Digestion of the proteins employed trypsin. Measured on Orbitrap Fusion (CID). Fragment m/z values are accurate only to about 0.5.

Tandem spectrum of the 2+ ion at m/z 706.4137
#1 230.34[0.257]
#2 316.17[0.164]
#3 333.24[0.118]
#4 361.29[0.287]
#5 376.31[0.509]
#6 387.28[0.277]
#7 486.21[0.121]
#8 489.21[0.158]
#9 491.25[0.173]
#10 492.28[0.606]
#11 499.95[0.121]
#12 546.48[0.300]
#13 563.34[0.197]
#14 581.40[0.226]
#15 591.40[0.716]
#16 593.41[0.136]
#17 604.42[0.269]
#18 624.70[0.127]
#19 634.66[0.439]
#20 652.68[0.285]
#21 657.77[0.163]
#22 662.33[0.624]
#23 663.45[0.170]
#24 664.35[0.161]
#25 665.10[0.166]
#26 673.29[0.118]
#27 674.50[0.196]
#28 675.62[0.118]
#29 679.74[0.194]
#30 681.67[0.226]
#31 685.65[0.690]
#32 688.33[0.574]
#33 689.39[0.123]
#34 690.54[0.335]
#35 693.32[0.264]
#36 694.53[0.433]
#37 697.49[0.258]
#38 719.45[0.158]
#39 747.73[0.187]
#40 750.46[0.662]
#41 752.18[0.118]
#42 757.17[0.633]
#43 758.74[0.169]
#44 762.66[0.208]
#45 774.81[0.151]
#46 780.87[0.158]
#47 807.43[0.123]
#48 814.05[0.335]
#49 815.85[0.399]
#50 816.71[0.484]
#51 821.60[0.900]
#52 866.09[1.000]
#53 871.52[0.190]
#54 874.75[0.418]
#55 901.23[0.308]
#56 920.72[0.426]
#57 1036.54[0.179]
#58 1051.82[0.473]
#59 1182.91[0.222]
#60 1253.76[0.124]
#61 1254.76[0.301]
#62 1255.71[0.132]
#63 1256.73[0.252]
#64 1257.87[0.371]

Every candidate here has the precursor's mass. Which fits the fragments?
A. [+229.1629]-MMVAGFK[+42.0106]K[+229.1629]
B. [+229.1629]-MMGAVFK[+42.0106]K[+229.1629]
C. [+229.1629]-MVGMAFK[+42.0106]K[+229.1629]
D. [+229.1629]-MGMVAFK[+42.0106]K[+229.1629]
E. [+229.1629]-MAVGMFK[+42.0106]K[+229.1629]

A

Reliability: 99%
Fragment annotation: a1 (333.24); b1 (361.29); y1 (376.31); b2 (492.28); y2 (546.48); a3 (563.34); b3 (591.40); b4 (662.33); b4+i (663.45); parent-H2O(2+) (697.49); b5 (719.45); y4 (750.46); y5 (821.60); y6 (920.72); b7 (1036.54); y7 (1051.82)